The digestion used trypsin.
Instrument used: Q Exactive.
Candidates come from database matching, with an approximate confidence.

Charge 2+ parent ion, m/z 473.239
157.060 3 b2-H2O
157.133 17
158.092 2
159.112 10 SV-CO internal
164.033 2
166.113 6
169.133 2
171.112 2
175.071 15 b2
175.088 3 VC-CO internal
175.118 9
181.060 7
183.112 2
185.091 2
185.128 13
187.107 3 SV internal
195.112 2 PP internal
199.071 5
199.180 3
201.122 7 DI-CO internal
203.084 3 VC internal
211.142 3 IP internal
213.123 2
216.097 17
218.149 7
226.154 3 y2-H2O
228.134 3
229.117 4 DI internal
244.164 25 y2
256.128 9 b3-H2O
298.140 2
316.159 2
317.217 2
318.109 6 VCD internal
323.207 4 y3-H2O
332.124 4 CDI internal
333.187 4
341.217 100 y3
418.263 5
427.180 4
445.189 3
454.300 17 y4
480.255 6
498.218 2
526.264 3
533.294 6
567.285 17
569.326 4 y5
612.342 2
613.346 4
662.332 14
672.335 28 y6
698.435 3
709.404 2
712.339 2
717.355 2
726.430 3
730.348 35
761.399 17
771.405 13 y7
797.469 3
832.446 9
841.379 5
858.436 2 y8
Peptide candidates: {"SSVCDIPPK": "high"}
Calculated mass: 944.4637 Da
Explained intensity: 51%
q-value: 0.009
Order not fixed by the main ion series: P8-K9